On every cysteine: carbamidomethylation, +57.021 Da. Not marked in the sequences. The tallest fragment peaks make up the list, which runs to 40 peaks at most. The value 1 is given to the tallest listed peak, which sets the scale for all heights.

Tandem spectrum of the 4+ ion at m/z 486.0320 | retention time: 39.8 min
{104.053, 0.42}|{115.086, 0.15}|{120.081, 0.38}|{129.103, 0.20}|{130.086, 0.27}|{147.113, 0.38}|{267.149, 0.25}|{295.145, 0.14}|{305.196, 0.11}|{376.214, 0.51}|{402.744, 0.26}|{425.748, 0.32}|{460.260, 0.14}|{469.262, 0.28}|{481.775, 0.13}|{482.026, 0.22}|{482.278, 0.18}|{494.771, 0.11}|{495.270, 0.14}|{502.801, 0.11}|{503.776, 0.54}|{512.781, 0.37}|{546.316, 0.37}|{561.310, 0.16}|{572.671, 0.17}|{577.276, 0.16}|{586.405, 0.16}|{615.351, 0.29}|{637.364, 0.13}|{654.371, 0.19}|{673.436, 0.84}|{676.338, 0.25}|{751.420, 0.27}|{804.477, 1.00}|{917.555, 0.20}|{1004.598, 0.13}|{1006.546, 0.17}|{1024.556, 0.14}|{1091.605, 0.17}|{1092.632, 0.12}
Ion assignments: 104.05 M immonium; 129.10 y1-H2O; 130.09 y1-NH3; 147.11 y1; 376.21 b7^2; 402.74 y7^2; 425.75 b8^2; 460.26 b9-H2O^2; 469.26 b9^2; 481.78 precursor-NH3^4; 482.03 precursor-NH3^4 M+1; 482.28 precursor-NH3^4 M+2; 502.80 y9^2; 503.78 b10-H2O^2; 512.78 b10^2; 546.32 y10^2; 561.31 b16^3; 572.67 y16^3; 586.41 y5; 615.35 y17^3; 673.44 y6; 751.42 b7; 804.48 y7; 917.56 y8; 1004.60 y9; 1006.55 b10-H2O; 1024.56 b10
Candidate: PQGRVVNVSSIMSVRALK - 0.99
PTMs: none | Formula: C83H149N27O24S | Error: -0.0 ppm | Protein: Carbonyl reductase [NADPH] 1 (CBR1, P16152) | Position in protein: 131-148 | Precursor neutral mass: 1940.099 Da | Order not shown by the fragments: G3-N7, V14-A16

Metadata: Sample source (organism): Homo sapiens. Enzyme used for proteolysis: trypsin. Fragmentation = HCD.